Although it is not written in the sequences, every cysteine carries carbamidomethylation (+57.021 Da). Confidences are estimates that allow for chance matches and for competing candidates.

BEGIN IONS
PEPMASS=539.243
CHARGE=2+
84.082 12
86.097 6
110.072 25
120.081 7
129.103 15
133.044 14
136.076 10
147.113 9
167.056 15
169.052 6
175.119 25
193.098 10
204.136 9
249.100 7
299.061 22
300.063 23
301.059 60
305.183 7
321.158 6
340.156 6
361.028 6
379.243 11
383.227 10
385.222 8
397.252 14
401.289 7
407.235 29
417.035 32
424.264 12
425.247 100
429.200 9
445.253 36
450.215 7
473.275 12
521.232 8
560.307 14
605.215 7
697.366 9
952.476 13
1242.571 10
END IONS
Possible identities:
#1 GYCHSPATGK, high, 99%
Modifications: only the fixed ones
Monoisotopic mass: 1076.4709 Da
Cleavages seen: 7 of 9
Order not fixed by the main ion series: G1-Y2, P6-A7
Identified fragments: 84.082: immonium K-NH3, 110.072: immonium H, 129.103: y1-H2O, 133.044: immonium C(cam), 136.076: immonium Y, 147.113: y1, 193.098: a2, 204.136: y2, 305.183: y3, 429.200: y8++, 473.275: y5, 560.307: y6, 605.215: b5, 697.366: y7

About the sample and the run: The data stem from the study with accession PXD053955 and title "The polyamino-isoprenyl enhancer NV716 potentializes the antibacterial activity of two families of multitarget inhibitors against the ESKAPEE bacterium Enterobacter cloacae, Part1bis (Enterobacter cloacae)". Taxon: Enterobacter cloacae. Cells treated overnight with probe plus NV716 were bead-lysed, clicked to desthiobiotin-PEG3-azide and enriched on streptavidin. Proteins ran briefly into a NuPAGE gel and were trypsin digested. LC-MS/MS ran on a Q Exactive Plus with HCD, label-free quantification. Conditions of this sample: strain: ATCC 23355; material: cell lysate; extract: streptavidin enrichment of click-labelled proteins. Digestion enzyme: trypsin. Acquired on Q Exactive Plus. The software merged each recognised isotope cluster into one peak at charge 1.